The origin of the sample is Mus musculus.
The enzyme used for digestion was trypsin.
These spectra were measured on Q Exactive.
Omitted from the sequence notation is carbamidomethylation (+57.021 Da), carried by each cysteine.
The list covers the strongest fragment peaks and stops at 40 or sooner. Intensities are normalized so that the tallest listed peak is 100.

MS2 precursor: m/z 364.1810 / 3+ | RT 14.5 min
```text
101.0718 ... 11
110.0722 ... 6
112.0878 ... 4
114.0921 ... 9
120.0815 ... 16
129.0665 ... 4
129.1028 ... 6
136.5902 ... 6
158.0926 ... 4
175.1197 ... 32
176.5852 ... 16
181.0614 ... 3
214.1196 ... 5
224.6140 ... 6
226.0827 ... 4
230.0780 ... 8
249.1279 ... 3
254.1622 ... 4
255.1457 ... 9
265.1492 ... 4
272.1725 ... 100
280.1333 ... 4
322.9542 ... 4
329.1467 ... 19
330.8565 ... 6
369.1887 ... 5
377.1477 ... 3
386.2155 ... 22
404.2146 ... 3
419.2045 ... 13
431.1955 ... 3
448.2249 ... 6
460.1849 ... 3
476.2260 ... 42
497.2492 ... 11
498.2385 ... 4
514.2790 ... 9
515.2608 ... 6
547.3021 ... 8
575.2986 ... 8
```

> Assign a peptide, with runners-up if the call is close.
VNDFTQNPR - 0.98

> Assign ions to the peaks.
imm(Q): 101.0718
imm(R-NH3): 112.0878
imm(F): 120.0815
y(2)²⁺: 136.5902
y(1)-NH3: 158.0926
y(1): 175.1197
b(2): 214.1196
int ND: 230.0780
y(4)-NH3²⁺: 249.1279
y(2)-H2O: 254.1622
y(2)-NH3: 255.1457
y(2): 272.1725
b(3): 329.1467
y(3)-NH3: 369.1887
int NDF: 377.1477
y(3): 386.2155
y(4)-NH3: 497.2492
y(4): 514.2790